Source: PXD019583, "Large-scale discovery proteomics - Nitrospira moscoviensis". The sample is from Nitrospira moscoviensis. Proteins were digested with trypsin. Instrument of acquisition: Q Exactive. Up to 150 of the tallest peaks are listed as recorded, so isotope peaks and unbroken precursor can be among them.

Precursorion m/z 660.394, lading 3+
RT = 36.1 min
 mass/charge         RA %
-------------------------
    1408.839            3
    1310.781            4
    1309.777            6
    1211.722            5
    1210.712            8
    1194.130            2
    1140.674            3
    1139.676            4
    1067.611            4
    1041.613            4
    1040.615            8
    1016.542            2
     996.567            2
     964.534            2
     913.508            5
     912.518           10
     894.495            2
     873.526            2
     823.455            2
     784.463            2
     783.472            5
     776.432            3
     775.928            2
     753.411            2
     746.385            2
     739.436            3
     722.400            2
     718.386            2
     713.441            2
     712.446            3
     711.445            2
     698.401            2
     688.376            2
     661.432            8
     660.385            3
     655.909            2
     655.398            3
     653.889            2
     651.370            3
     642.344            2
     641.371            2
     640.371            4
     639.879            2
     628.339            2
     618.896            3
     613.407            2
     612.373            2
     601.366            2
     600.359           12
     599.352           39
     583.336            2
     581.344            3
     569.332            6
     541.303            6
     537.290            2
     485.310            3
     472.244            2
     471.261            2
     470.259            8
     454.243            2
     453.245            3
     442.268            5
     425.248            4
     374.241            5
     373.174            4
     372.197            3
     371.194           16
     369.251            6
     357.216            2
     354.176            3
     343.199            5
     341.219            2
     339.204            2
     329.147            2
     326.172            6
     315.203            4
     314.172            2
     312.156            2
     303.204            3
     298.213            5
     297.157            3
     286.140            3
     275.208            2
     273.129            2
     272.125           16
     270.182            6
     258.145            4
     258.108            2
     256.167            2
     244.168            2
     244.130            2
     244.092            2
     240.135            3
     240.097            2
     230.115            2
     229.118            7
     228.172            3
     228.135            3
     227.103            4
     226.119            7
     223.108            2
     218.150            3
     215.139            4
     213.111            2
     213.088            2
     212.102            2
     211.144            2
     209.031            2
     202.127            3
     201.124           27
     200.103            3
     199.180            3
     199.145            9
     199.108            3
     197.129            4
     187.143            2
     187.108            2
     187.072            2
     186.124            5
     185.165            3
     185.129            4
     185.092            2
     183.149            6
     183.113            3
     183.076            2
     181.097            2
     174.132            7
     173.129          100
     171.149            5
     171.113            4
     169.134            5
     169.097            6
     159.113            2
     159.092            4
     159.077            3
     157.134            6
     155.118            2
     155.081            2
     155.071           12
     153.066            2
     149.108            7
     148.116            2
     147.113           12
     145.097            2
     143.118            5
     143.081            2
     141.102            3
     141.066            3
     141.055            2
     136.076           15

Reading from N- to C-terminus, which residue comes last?
Lysine [K].

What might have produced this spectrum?
SLGDVVVVAVKEAIPQAGVK - 0.99

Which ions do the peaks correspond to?
m/z 143.12: int LG-CO
m/z 147.11: y1
m/z 148.12: y1 isotope
m/z 157.13: int AI-CO
m/z 171.11: int LG
m/z 171.15: int VV-CO
m/z 173.13: a2
m/z 174.13: a2 isotope
m/z 183.11: b2-H2O
m/z 183.15: int IP-CO
m/z 185.13: int AI
m/z 199.15: int VV
m/z 200.10: int QA
m/z 201.12: b2
m/z 202.13: b2 isotope
m/z 211.14: int IP
m/z 226.12: int PQ
m/z 228.14: int AGV
m/z 228.17: y2-H2O
m/z 240.14: b3-H2O
m/z 258.15: b3
m/z 270.18: int VVA
m/z 272.13: int GDV
m/z 273.13: int GDV isotope
m/z 286.14: int LGD
m/z 297.16: int PQA
m/z 298.21: int VVV
m/z 303.20: y3
m/z 314.17: int DVV
m/z 339.20: int IPQ
m/z 354.18: int PQAG
m/z 357.22: y4-NH3
m/z 369.25: int VVVA
m/z 371.19: int GDVV
m/z 372.20: int GDVV isotope
m/z 373.17: b4
m/z 374.24: y4
m/z 442.27: int KEAI
m/z 453.25: int PQAGV
m/z 472.24: b5
m/z 599.35: y6
m/z 600.36: y6 isotope
m/z 601.37: y6 2nd isotope
m/z 655.40: y13++
m/z 712.45: y7
m/z 739.44: b15++
m/z 783.47: y8
m/z 894.50: y9-H2O
m/z 912.52: y9
m/z 1040.62: y10
m/z 1041.61: y10 isotope
m/z 1139.68: y11
m/z 1140.67: y11 isotope
m/z 1210.71: y12
m/z 1211.72: y12 isotope
m/z 1309.78: y13
m/z 1310.78: y13 isotope
m/z 1408.84: y14

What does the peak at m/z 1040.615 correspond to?
Peak m/z 1040.615 -> y10: the last 10 residues (KEAIPQAGVK), charge 1+.